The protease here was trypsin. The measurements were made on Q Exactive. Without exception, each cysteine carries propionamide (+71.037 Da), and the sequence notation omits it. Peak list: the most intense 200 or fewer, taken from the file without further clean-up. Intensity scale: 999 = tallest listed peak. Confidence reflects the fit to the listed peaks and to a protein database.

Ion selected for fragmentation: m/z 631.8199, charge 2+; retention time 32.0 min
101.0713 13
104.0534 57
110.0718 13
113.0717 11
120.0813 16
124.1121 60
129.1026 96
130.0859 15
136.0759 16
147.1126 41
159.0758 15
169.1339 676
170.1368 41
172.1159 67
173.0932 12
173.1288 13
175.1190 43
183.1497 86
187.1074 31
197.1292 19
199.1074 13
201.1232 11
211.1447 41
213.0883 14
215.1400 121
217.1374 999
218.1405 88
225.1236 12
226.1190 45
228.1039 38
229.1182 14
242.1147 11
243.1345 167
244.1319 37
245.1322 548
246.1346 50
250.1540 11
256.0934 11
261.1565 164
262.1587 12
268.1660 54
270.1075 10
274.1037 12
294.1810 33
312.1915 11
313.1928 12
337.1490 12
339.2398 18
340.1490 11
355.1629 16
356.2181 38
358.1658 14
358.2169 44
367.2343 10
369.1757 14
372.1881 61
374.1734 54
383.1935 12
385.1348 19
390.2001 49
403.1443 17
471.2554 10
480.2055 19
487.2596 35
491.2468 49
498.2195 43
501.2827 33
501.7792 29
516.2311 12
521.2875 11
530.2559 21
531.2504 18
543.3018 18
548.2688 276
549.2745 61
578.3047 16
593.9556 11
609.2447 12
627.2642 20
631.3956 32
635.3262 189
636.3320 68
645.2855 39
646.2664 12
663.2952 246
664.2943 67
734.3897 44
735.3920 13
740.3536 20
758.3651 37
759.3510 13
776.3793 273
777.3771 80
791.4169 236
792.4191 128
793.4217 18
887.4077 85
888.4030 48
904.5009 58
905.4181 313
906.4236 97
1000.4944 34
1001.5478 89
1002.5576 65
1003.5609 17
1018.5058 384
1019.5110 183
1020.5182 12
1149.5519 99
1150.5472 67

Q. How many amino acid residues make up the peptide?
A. The peptide is 11 residues long.

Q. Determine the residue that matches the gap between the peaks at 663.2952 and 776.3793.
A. The spacing of 113.0841 matches leucine or isoleucine (L/I), whose residue mass is 113.0841.

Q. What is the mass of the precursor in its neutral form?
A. In daltons, 1261.625, from (m/z − 1.00728) × 2.

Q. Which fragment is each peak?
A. 147.1126 [y1]; 261.1565 [y2]; 390.2001 [y3]; 491.2468 [y4]; 548.2688 [y5]; 663.2952 [y6]; 776.3793 [y7]; 905.4181 [y8]; 1018.5058 [y9]; 1149.5519 [y10]; 245.1322 [b2]; 358.2169 [b3]; 487.2596 [b4]; 129.1026 [y1-H2O]; 130.0859 [y1-NH3]; 244.1319 [y2-NH3]; 372.1881 [y3-H2O]; 530.2559 [y5-H2O]; 645.2855 [y6-H2O]; 646.2664 [y6-NH3]; 758.3651 [y7-H2O]; 759.3510 [y7-NH3]; 887.4077 [y8-H2O]; 1000.4944 [y9-H2O]; 217.1374 [a2]; 201.1232 [int. LD-CO]; 215.1400 [int. IE-CO]; 225.1236 [int. IE-H2O]; 229.1182 [int. LD]; 243.1345 [int. IE]; 256.0934 [int. DGT-H2O]; 274.1037 [int. DGT]; 356.2181 [int. IEL]; 374.1734 [int. MIE]; 403.1443 [int. DGTE]; 104.0534 [imm. M]; 218.1405 [a2 isotope]; 246.1346 [b2 isotope]; 262.1587 [y2 isotope]; 549.2745 [y5 isotope]; 664.2943 [y6 isotope]; 777.3771 [y7 isotope]; 888.4030 [y8-H2O isotope]; 906.4236 [y8 isotope]; 1019.5110 [y9 isotope]; 1020.5182 [y9 2nd isotope]; 1150.5472 [y10 isotope]

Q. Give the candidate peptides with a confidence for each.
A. IMIELDGTENK (99%)
Apparently also in the isolation window: ASTPLGVGGFGAAR/2 at m/z 630.84, with 159.0758 [b2]; 175.1190 [y1]; 521.2875 [y5]; 578.3047 [y6]; 635.3262 [y7]; 791.4169 [y9]; 904.5009 [y10]; 1001.5478 [y11]